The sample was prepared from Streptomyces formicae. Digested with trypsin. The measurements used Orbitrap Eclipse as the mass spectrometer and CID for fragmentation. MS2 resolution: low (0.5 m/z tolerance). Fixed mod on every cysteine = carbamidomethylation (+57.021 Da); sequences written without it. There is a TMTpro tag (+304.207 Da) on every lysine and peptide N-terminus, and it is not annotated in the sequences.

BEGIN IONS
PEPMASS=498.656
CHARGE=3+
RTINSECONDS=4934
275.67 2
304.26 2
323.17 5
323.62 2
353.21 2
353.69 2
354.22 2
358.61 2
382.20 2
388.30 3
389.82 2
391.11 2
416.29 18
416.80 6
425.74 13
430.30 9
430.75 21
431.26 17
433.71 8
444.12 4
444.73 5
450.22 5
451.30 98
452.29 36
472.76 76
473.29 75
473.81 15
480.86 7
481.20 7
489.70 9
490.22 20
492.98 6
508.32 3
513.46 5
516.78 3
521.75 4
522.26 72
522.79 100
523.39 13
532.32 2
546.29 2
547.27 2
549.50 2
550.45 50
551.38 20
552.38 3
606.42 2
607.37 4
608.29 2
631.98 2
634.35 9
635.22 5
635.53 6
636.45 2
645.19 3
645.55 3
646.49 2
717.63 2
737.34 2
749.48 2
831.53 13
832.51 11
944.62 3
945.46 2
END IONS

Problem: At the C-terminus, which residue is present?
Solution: It is lysine (K).

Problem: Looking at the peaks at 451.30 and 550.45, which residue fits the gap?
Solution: Gap of 99.15 observed, consistent with residue mass 99.07 for valine (V).

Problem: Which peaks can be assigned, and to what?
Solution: 451.30 (y1+) | 550.45 (y2+) | 389.82 (y4++) | 425.74 (y5++) | 831.53 (b6+) | 944.62 (b7+) | 472.76 (b7++) | 522.79 (b8++) | 416.29 (b6++ or y5-H2O++) | 452.29 (y1+ M+1) | 551.38 (y2+ M+1) | 945.46 (b7+ M+1)

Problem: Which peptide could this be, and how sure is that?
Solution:
  GALVADLVK | 0.99

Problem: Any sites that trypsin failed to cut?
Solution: It has none.

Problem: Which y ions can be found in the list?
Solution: y1, y2, y4 and y5.

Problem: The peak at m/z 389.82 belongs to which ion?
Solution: The peak at m/z 389.82 comes from y4++, that is, the last 4 residues (DLVK), charge 2+.

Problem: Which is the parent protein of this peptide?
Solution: Bifunctional uridylyltransferase/uridylyl-removing enzyme (glnD, A0A291QGY9), residues 571 to 579.